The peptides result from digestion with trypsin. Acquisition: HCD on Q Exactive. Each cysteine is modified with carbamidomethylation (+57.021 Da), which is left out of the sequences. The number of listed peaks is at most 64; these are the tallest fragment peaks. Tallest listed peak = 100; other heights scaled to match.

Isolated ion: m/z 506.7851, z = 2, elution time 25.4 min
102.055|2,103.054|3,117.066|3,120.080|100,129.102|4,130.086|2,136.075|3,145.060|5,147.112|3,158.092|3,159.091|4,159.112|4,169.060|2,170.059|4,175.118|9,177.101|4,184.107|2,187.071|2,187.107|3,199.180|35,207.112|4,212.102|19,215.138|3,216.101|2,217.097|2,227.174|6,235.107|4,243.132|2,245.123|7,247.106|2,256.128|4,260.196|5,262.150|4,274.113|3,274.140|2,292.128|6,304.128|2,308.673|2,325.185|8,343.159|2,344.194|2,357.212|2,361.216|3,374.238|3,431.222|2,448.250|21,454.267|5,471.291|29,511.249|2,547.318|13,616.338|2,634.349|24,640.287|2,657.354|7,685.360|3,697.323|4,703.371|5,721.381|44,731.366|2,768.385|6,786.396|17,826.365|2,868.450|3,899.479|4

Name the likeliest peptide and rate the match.
#1 IIEGEPNLK [0.99]

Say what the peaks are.
147.112 (y1), 260.196 (y2), 374.238 (y3), 471.291 (y4), 657.354 (y6), 786.396 (y7), 899.479 (y8), 227.174 (b2), 129.102 (y1-H2O), 130.086 (y1-NH3), 357.212 (y3-NH3), 454.267 (y4-NH3), 768.385 (y7-H2O), 199.180 (a2), 325.185 (internal-PNL), 102.055 (imm E)

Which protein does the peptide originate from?
Polymeric immunoglobulin receptor (PIGR, P01833, Homo sapiens), residues 457 to 465.

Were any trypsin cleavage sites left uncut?
No missed sites.

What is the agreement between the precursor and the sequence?
The theoretical m/z is 506.7873, which gives an error of -4.4 ppm.